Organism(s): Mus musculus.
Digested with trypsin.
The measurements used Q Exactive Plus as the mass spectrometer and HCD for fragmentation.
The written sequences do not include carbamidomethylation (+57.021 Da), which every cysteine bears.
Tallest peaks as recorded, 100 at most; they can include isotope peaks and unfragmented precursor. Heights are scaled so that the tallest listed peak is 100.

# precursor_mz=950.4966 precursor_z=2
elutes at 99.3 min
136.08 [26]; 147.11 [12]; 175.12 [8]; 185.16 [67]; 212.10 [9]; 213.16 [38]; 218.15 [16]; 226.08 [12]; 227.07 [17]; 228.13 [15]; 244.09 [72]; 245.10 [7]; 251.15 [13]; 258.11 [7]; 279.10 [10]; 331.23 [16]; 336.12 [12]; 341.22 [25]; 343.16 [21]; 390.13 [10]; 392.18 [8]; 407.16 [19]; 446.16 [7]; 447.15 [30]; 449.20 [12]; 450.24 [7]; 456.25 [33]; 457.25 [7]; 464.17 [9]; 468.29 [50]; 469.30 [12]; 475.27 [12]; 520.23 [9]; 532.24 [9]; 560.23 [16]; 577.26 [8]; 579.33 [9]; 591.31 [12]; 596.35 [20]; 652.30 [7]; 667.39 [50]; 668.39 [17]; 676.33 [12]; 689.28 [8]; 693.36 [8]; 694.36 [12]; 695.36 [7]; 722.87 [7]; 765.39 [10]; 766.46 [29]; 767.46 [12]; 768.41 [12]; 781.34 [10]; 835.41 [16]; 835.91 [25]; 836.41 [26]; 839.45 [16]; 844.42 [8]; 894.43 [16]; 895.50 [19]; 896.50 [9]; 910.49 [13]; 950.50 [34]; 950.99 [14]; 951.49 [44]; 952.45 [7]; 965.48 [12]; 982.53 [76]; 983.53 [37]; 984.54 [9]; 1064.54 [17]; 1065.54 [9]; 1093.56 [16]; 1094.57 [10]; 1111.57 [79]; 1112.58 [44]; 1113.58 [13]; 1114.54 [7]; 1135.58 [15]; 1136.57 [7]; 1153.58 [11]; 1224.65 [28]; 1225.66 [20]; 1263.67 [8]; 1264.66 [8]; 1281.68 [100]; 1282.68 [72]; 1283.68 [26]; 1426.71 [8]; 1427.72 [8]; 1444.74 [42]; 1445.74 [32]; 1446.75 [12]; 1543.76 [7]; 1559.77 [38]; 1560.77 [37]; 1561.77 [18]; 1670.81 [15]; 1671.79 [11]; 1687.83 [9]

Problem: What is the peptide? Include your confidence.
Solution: LVQDYGLESEVAQHLAK, firm

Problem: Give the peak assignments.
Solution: imm Y = 136.08, y1 = 147.11, a2 = 185.16, b2 = 213.16, y2 = 218.15, internal VQ = 228.13, internal QD = 244.09, internal QD 13C = 245.10, internal HL = 251.15, internal DY = 279.10, y3 = 331.23, internal DYG = 336.12, b3 = 341.22, internal VQD = 343.16, internal QDY = 407.16, internal DYGL = 449.20, b4 = 456.25, b4 13C = 457.25, internal QDYG = 464.17, y4 = 468.29, y4 13C = 469.30, y5-17 = 579.33, y5 = 596.35, y6 = 667.39, y6 13C = 668.39, b6 = 676.33, y13^2+ = 722.87, y7 = 766.46, y7 13C = 767.46, y15-18^2+ = 835.41, y15-17^2+ = 835.91, y15-17^2+ 13C = 836.41, y15^2+ = 844.42, y8 = 895.50, y8 13C = 896.50, precursor^2+ = 950.50, precursor^2+ 13C = 950.99, y9 = 982.53, y9 13C = 983.53, y9 13C2 = 984.54, y10-18 = 1093.56, y10-18 13C = 1094.57, y10 = 1111.57, y10 13C = 1112.58, y10 13C2 = 1113.58, y11 = 1224.65, y11 13C = 1225.66, y12-18 = 1263.67, y12-18 13C = 1264.66, y12 = 1281.68, y12 13C = 1282.68, y12 13C2 = 1283.68, y13-17 = 1427.72, y13 = 1444.74, y13 13C = 1445.74, y13 13C2 = 1446.75, y14 = 1559.77, y14 13C = 1560.77, y14 13C2 = 1561.77, y15-17 = 1670.81, y15 = 1687.83